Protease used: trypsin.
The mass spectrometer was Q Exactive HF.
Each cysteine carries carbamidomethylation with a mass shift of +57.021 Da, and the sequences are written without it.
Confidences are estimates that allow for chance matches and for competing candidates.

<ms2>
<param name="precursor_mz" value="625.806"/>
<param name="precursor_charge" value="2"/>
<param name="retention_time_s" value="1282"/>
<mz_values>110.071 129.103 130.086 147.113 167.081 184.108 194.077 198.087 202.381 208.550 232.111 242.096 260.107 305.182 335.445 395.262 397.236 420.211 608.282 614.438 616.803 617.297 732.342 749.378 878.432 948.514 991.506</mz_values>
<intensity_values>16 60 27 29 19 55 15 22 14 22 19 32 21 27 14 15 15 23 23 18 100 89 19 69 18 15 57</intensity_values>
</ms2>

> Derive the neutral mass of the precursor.
That works out to 1249.597 Da: (m/z − 1.00728) × 2.

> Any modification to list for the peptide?
The answer is no.

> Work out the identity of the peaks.
y1-H2O = 129.103, y1-NH3 = 130.086, y1 = 147.113, a2 = 232.111, b2-H2O = 242.096, b2 = 260.107, y3 = 305.182, y4 = 420.211, parent-H2O++ = 616.803, parent-NH3++ = 617.297, y7 = 749.378, y8 = 878.432, y9 = 991.506

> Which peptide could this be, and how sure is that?
- QMLESNKDSAK, 99%

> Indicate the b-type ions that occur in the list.
b2.

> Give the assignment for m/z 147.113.
The ion observed at m/z 147.113 is y1. It represents the last residue (K), charge 1+.

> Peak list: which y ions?
y1, y3, y4, y7, y8 and y9.